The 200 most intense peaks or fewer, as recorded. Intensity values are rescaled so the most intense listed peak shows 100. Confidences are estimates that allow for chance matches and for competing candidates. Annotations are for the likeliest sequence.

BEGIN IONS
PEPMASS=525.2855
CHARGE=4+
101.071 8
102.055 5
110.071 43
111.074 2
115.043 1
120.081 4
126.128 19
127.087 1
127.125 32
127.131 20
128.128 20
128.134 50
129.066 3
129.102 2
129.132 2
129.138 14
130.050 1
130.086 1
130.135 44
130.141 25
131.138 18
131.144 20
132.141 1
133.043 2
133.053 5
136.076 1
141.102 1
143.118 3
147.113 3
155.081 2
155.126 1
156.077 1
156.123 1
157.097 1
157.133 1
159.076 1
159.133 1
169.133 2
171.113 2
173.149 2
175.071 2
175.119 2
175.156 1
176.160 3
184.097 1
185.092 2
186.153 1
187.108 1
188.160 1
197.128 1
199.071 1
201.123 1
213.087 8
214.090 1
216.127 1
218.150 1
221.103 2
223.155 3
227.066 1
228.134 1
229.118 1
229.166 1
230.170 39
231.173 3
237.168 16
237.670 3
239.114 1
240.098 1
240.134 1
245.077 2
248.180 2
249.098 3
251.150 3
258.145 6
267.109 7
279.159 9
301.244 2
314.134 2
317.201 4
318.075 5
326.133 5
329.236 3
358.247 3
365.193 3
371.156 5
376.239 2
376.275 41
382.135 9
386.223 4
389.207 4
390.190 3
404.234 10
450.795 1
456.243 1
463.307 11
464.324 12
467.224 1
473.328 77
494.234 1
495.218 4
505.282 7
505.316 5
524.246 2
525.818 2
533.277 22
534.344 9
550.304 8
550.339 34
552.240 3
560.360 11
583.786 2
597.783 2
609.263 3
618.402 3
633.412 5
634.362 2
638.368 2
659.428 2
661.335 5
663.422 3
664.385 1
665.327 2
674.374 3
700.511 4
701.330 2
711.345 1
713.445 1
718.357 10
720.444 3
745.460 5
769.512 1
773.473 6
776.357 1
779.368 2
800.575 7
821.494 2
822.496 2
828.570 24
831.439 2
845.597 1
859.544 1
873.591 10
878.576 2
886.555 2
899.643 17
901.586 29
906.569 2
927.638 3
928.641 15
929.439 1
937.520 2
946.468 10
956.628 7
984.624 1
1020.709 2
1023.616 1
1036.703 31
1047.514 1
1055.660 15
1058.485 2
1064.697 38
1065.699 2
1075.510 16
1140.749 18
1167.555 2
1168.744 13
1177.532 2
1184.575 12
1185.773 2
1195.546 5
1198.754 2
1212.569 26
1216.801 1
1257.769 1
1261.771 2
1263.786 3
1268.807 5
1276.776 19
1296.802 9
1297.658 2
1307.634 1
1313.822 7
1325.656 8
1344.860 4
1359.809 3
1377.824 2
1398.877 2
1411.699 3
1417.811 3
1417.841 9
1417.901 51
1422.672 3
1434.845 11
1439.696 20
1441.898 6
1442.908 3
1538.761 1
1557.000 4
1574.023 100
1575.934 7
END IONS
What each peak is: 376.275: y(1); 473.328: y(2); 237.168: y(2)^2; 560.360: y(3); 659.428: y(4); 773.473: y(5); 886.555: y(6); 1023.616: y(7); 317.201: b(1); 404.234: b(2); 533.277: b(3); 661.335: b(4); 718.357: b(5); 831.439: b(6); 946.468: b(7); 1075.510: b(8); 1212.569: b(9); 1325.656: b(10); 1439.696: b(11); 1538.761: b(12); 386.223: b(2)-H2O; 701.330: b(5)-NH3; 929.439: b(7)-NH3; 1058.485: b(8)-NH3; 1195.546: b(9)-NH3; 597.783: b(9)-H2O^2; 1307.634: b(10)-H2O; 1422.672: b(11)-NH3; 711.345: b(11)-H2O^2; 376.239: a(2); 505.282: a(3); 1047.514: a(8); 1184.575: a(9); 1297.658: a(10); 1411.699: a(11); 365.193: int. HIN; 382.135: int. DEH; 494.234: int. EHIN; 495.218: int. LDEH; 101.071: imm Q; 102.055: imm E; 110.071: imm H; 230.170: whole tag; 126.128: tag reporter; 127.125: tag reporter; 127.131: tag reporter; 128.128: tag reporter; 128.134: tag reporter; 129.132: tag reporter; 129.138: tag reporter; 130.135: tag reporter; 130.141: tag reporter; 131.138: tag reporter; 131.144: tag reporter; 111.074: imm H iso1; 132.141: tag reporter iso1; 231.173: whole tag iso1; 237.670: y(2)^2 iso1
Potential peptides:
#1 [TMT6plex]-SSEQGLDEHINVSPK[TMT6plex] - 99%
Mods: a TMT 6/10/11-plex tag on the N-terminus and a TMT 6/10/11-plex tag on K15; Error: +1.0 ppm; Bond coverage: 14 of 14; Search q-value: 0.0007; From protein: Sciellin (SCEL, O95171); Protein positions: 463-477; Precursor neutral mass: 2097.113 Da; Residues the ladder does not order: none

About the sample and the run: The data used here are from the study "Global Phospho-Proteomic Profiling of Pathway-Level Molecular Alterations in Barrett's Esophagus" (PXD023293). The sample comes from Homo sapiens. Digestion was done with trypsin. Instrument: Q Exactive HF-X. The peak lists were processed by MaxQuant, which moves fragments of known charge to their 1+ m/z.